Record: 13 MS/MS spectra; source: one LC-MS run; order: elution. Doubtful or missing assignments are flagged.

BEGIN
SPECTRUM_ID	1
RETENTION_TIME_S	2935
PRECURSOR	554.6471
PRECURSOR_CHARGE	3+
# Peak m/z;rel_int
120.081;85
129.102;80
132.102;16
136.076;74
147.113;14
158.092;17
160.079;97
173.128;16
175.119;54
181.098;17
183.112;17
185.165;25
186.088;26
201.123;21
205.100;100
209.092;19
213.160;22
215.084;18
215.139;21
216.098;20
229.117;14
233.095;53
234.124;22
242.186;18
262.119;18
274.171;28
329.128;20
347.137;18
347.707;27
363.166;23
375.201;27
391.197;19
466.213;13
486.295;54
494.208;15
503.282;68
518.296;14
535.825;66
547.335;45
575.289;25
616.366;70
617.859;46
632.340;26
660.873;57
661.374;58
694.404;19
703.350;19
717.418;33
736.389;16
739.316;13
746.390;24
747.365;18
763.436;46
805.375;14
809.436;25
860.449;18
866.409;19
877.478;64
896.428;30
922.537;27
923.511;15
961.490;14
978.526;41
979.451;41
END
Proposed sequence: EPLSYVGINSVGLRR as its M+2 isotope
Reliability: probable, 90%
Matched intensity: 21%
Annotation:
175.119  y1
486.295  y9 2+
535.825  y10 2+
660.873  y12 2+
717.418  y13 2+
158.092  y1-NH3
209.092  b2-H2O
136.076  immonium Y
661.374  y12 2+ isotope

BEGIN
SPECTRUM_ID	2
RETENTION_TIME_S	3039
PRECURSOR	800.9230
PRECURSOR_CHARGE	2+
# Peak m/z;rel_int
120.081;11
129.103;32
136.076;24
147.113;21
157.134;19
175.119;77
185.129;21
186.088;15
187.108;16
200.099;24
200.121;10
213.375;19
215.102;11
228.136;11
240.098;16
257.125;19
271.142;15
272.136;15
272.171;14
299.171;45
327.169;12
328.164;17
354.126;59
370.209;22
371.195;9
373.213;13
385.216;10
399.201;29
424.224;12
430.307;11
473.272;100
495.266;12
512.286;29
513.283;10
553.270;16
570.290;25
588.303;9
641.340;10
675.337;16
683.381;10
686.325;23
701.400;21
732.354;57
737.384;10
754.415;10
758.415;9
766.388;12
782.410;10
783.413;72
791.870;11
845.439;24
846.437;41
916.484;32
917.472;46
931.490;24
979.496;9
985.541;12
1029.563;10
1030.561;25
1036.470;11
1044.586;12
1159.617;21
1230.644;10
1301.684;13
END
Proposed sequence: AINAAELALGSDPSAAK as its M+2 isotope
Reliability: confident, 99%
Matched intensity: 42%
Annotation:
147.113  y1
473.272  y5
588.303  y6
675.337  y7
732.354  y8
845.439  y9
916.484  y10
1029.563  y11
185.129  b2
299.171  b3
370.209  b4
570.290  b6
683.381  b7
754.415  b8
129.103  y1-H2O
424.224  b5-NH3
553.270  b6-NH3
737.384  b8-NH3
157.134  a2
257.125  internal NAA
327.169  internal PSAA
846.437  y9 isotope
1030.561  y11 isotope

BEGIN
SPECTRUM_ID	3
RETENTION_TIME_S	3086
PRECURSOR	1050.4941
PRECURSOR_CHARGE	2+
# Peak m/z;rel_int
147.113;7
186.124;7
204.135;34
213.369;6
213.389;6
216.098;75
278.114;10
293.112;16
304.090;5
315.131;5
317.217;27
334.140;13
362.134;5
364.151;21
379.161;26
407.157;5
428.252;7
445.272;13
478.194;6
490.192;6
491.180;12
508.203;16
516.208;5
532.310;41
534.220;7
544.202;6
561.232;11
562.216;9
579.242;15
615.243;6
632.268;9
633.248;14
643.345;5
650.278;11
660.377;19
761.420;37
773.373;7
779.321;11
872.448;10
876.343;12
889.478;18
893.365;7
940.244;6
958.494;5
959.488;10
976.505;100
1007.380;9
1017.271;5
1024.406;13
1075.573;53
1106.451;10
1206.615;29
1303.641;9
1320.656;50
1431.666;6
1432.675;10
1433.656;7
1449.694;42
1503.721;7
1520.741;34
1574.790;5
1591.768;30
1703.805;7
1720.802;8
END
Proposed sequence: TNYEAAENMVSQTQSQLGK as its M+1 isotope
Reliability: confident, 99%
Matched intensity: 90%
Annotation:
147.113  y1
204.135  y2
317.217  y3
445.272  y4
532.310  y5
761.420  y7
889.478  y8
976.505  y9
1075.573  y10
1206.615  y11
1320.656  y12
1449.694  y13
1520.741  y14
1591.768  y15
1720.802  y16
216.098  b2
379.161  b3
508.203  b4
579.242  b5
650.278  b6
779.321  b7
893.365  b8
1024.406  b9
186.124  y2-H2O
428.252  y4-NH3
643.345  y6-NH3
872.448  y8-NH3
958.494  y9-H2O
959.488  y9-NH3
1303.641  y12-NH3
1432.675  y13-NH3
1503.721  y14-NH3
1703.805  y16-NH3
362.134  b3-NH3
490.192  b4-H2O
491.180  b4-NH3
561.232  b5-H2O
562.216  b5-NH3
632.268  b6-H2O
633.248  b6-NH3
876.343  b8-NH3
1007.380  b9-NH3
1106.451  b10-NH3
278.114  internal NY
293.112  internal YE
315.131  internal AEN
364.151  internal YEA
407.157  internal NYE
478.194  internal NYEA

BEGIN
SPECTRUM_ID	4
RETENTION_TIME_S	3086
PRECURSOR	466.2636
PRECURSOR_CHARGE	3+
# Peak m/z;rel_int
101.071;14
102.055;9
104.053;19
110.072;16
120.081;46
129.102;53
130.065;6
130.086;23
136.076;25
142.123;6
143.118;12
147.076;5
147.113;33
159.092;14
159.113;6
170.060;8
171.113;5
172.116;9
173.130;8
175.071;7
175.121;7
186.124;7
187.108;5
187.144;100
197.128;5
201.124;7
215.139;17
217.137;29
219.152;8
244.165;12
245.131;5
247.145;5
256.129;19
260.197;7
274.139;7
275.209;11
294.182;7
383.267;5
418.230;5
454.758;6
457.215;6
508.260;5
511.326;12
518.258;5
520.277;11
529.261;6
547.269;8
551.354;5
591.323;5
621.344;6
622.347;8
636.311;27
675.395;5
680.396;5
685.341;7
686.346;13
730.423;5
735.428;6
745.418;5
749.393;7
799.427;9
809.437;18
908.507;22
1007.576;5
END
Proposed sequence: TISSVVEEYIKK as its M+1 isotope
Reliability: confident, 99%
Matched intensity: 46%
Annotation:
147.113  y1
275.209  y2
551.354  y4
680.396  y5
809.437  y6
908.507  y7
454.758  y7 2+
1007.576  y8
591.323  y10 2+
215.139  b2
129.102  y1-H2O
130.086  y1-NH3
197.128  b2-H2O
187.144  a2
256.129  internal SSV-H2O
274.139  internal SSV
102.055  immonium E
136.076  immonium Y

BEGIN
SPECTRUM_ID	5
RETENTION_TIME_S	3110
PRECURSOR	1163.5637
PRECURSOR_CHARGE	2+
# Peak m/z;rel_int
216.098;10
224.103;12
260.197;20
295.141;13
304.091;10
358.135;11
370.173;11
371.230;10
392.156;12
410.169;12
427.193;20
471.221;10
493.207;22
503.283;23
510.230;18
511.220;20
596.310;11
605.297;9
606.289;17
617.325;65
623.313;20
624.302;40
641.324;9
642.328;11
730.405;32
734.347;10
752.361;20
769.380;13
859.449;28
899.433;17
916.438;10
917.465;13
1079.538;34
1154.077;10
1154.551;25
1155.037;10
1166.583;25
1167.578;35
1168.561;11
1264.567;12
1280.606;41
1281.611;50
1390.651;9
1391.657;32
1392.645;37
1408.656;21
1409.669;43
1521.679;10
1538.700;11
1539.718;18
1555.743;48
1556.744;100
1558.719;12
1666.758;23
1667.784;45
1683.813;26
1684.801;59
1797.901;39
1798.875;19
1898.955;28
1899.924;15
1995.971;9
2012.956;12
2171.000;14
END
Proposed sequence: GPSANTLQFQNSGYEINNELK as its M+2 isotope
Reliability: confident, 98%
Matched intensity: 66%
Annotation:
260.197  y2
503.283  y4
617.325  y5
730.405  y6
859.449  y7
1079.538  y9
1166.583  y10
1280.606  y11
1408.656  y12
1555.743  y13
1683.813  y14
427.193  b5
641.324  b7
769.380  b8
916.438  b9
371.230  y3-H2O
1390.651  y12-H2O
1391.657  y12-NH3
1538.700  y13-NH3
1666.758  y14-NH3
224.103  b3-H2O
295.141  b4-H2O
410.169  b5-NH3
510.230  b6-H2O
511.220  b6-NH3
623.313  b7-H2O
624.302  b7-NH3
752.361  b8-NH3
899.433  b9-NH3
216.098  internal NT
358.135  internal NNE
370.173  internal PSAN
471.221  internal EINN
642.328  b7 isotope
1167.578  y10 isotope
1281.611  y11 isotope
1409.669  y12 isotope
1556.744  y13 isotope

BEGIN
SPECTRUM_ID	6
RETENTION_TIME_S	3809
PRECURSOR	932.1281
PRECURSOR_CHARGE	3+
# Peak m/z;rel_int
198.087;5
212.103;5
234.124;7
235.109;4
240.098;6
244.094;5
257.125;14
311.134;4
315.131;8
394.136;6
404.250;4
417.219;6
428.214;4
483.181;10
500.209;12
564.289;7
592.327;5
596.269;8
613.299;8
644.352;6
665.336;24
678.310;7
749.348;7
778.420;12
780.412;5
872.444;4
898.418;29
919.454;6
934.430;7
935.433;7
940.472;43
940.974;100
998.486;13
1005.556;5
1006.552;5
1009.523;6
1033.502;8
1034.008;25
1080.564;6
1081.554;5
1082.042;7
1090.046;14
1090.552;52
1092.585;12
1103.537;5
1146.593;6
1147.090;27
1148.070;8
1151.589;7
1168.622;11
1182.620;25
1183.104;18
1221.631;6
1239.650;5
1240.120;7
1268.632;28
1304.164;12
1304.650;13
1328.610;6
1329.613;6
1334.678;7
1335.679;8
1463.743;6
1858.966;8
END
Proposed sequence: LGMPVNHFIAATNVNDTVPQYMMTK as its M+2 isotope
Reliability: possible, 50%
Next best: something unlisted (possible, 50%)
Annotation:
898.418  y7
1148.070  y20 2+
1009.523  b9
1080.564  b10
1151.589  b11
1082.042  y19-H2O 2+

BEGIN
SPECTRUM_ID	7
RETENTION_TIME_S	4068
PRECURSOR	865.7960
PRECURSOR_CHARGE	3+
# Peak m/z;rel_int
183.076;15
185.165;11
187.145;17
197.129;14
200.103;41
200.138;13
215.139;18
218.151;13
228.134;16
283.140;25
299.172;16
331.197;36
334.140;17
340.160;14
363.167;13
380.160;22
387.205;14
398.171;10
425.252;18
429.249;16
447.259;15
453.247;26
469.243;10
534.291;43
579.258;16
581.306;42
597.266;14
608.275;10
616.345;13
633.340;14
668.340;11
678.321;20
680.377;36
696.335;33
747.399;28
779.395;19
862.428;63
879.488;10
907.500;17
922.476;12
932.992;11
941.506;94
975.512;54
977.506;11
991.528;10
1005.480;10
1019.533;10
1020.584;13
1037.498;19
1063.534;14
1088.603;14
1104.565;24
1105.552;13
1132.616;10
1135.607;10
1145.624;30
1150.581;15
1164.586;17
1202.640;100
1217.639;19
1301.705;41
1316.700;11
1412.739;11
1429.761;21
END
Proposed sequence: IVEQYKEDVIVLTGNLYGEVPSK as its M+2 isotope
Reliability: likely, 80%
Next best: VVEQYKEDIIVLTGNLYGEVPSK as its M+2 isotope (unlikely, 10%)
The fragments do not clearly separate these candidates.
Annotation for the first candidate:
331.197  y3
779.395  y7
1063.534  y10
1164.586  y11
1005.480  b8
1104.565  b9
1217.639  b10
1316.700  b11
1412.739  b12-NH3
185.165  a2

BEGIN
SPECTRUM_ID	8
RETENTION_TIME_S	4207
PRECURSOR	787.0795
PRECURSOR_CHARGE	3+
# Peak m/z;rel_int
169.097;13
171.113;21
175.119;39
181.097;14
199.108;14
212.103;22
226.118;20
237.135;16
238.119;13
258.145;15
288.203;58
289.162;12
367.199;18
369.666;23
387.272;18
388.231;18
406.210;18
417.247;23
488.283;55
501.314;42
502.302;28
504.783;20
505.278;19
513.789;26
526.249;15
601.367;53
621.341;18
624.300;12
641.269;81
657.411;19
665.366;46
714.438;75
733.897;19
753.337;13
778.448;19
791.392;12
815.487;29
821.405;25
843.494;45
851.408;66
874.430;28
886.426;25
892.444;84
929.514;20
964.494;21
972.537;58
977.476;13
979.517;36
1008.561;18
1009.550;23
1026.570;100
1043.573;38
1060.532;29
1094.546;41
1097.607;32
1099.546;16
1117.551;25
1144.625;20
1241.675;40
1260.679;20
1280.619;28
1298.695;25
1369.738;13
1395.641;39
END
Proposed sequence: TPPAPVEEAPAGPTAEELLAEIR as its M+1 isotope
Reliability: confident, 99%
Matched intensity: 43%
Annotation:
175.119  y1
288.203  y2
417.247  y3
488.283  y4
601.367  y5
843.494  y7
972.537  y8
1043.573  y9
1144.625  y10
1241.675  y11
621.341  y11 2+
1298.695  y12
1369.738  y13
733.897  y14 2+
199.108  b2
367.199  b4
821.405  b8
892.444  b9
1060.532  b11
1117.551  b12
181.097  b2-H2O
874.430  b9-H2O
1099.546  b12-H2O
171.113  a2
169.097  internal PA
226.118  internal PAG
526.249  internal PVEEA

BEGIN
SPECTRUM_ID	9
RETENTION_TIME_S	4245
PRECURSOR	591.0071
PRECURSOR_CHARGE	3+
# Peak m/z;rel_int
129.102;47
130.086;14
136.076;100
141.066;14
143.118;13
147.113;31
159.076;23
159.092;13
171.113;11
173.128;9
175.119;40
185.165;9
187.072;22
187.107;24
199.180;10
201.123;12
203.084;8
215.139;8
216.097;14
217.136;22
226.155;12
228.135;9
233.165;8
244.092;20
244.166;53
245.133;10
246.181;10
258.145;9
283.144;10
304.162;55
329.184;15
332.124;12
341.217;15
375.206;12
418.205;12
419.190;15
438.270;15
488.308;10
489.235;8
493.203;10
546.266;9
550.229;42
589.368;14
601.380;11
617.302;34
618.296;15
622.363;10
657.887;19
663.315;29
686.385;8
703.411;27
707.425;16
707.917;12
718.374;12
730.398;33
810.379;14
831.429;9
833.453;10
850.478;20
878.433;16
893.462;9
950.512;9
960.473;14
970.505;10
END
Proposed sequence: GEGLVASLDDIKNIVVK as its M+1 isotope
Reliability: confident, 99%
Matched intensity: 20%
Annotation:
147.113  y1
246.181  y2
173.128  y3 2+
622.363  y11 2+
657.887  y12 2+
707.425  y13 2+
187.072  b2
244.092  b3
129.102  y1-H2O
130.086  y1-NH3
159.076  a2
216.097  a3

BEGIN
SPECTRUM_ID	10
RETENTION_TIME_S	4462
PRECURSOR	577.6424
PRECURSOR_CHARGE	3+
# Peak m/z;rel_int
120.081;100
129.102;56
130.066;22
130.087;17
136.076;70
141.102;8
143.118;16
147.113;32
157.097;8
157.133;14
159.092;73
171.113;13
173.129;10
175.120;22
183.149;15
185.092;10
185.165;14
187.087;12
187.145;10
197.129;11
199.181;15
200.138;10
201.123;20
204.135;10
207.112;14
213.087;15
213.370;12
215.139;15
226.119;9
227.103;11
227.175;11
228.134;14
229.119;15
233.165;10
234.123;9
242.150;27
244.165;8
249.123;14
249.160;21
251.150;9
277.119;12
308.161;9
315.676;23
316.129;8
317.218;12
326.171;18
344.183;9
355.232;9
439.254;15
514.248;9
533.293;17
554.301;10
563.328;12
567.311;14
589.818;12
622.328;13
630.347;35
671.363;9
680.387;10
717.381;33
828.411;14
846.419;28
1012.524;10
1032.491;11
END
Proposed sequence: ETIIQLWESPSELGK as its M+1 isotope
Reliability: confident, 99%
Matched intensity: 39%
Annotation:
147.113  y1
204.135  y2
317.218  y3
533.293  y5
630.347  y6
315.676  y6 2+
717.381  y7
846.419  y8
1032.491  y9
344.183  b3
129.102  y1-H2O
130.087  y1-NH3
828.411  y8-H2O
213.087  b2-H2O
326.171  b3-H2O
439.254  b4-H2O
567.311  b5-H2O
680.387  b6-H2O
355.232  internal IIQ
159.092  immonium W

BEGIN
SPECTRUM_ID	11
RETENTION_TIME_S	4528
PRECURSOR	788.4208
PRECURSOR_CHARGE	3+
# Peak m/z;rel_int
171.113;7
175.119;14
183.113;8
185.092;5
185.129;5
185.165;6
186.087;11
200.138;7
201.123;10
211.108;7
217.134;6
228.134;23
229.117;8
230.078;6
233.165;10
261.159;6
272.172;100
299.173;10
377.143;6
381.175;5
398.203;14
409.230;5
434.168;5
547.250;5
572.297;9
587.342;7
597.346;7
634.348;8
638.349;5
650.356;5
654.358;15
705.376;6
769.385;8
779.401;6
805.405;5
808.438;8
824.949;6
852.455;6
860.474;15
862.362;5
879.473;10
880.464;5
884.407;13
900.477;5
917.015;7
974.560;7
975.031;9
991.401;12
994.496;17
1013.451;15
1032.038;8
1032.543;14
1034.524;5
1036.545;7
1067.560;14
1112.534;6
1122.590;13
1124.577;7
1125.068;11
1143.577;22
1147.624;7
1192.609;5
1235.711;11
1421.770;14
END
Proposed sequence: INADDIANISVLKDASAAIYGAR as its M+2 isotope
Reliability: confident, 99%
Matched intensity: 31%
Annotation:
175.119  y1
650.356  y6
808.438  y8
879.473  y9
994.496  y10
1122.590  y11
1421.770  y14
824.949  y16 2+
860.474  y17 2+
917.015  y18 2+
1032.038  y20 2+
1067.560  y21 2+
1124.577  y22 2+
228.134  b2
299.173  b3
211.108  b2-NH3
200.138  a2
1032.543  y20 2+ isotope

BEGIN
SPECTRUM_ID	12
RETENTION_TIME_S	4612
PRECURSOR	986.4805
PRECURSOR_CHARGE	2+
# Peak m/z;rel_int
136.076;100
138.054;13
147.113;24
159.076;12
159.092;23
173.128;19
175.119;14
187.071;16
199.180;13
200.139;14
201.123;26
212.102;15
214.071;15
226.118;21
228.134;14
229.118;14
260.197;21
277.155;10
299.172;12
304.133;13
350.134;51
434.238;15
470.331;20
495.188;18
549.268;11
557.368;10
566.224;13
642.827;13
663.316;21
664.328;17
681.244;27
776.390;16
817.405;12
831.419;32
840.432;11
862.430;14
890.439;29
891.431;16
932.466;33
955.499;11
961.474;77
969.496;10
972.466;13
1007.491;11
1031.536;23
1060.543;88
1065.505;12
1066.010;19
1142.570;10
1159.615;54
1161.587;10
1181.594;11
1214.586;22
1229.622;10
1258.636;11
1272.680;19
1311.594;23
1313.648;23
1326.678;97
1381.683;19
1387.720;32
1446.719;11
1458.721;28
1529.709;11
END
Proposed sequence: EGYYADLVVANLNDTWK as its M+1 isotope
Reliability: confident, 99%
Matched intensity: 51%
Annotation:
147.113  y1
434.238  y3
549.268  y4
663.316  y5
776.390  y6
890.439  y7
961.474  y8
1060.543  y9
1159.615  y10
1272.680  y11
1387.720  y12
187.071  b2
350.134  b3
1142.570  y10-NH3
495.188  b4-H2O
566.224  b5-H2O
681.244  b6-H2O
159.076  a2
200.139  internal NL-CO
201.123  internal DL-CO
228.134  internal NL
229.118  internal DL
299.172  internal ANL
136.076  immonium Y
159.092  immonium W

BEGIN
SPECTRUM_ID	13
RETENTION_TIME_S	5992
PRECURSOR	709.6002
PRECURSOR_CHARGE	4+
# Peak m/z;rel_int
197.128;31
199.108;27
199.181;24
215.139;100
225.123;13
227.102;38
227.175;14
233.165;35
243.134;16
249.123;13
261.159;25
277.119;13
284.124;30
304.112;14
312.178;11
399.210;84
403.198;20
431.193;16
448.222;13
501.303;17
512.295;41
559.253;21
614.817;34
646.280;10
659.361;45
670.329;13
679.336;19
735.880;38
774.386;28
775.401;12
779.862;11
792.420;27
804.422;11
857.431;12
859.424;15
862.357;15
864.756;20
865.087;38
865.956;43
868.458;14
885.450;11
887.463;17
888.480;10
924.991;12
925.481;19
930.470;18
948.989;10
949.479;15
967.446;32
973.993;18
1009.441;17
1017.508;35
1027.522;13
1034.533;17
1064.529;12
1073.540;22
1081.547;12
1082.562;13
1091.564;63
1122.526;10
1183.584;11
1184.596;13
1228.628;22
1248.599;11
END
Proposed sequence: ELPEGFQSSEFLLEHGFLDFISHR as its M+1 isotope
Reliability: confident, 98%
Matched intensity: 72%
Annotation:
312.178  y2
399.210  y3
512.295  y4
659.361  y5
774.386  y6
1034.533  y8
1091.564  y9
1228.628  y10
614.817  y10 2+
679.336  y11 2+
735.880  y12 2+
792.420  y13 2+
865.956  y14 2+
930.470  y15 2+
973.993  y16 2+
1017.508  y17 2+
1081.547  y18 2+
1183.584  y20 2+
864.756  y22 3+
243.134  b2
670.329  y11-H2O 2+
225.123  b2-H2O
215.139  a2
199.108  internal PE-CO
199.181  internal LL-CO
227.102  internal PE
227.175  internal LL
233.165  internal FL-CO
249.123  internal EF-CO
261.159  internal FL
277.119  internal EF
284.124  internal PEG
304.112  internal SSE
431.193  internal PEGF
559.253  internal PEGFQ
646.280  internal PEGFQS
865.087  y22 3+ isotope

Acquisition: Source species: Maribacter sp. MAR_2009_72. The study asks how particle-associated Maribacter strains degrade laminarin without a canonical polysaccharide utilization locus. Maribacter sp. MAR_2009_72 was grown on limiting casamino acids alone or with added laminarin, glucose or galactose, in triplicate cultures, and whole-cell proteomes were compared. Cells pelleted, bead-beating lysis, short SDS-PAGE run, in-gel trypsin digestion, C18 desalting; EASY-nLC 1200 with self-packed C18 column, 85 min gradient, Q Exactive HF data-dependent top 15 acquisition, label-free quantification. Recorded for this sample: strain: MAR_2009_72 (DSM 29384); material: cells; medium: HaHa_100V with 0.3 g/L casamino acids; treatment: galactose; dose: 2 g/L; time: harvest at OD600 0.25. Proteins were proteolysed with trypsin. Tandem mass spectra were obtained on Q Exactive HF by means of HCD fragmentation.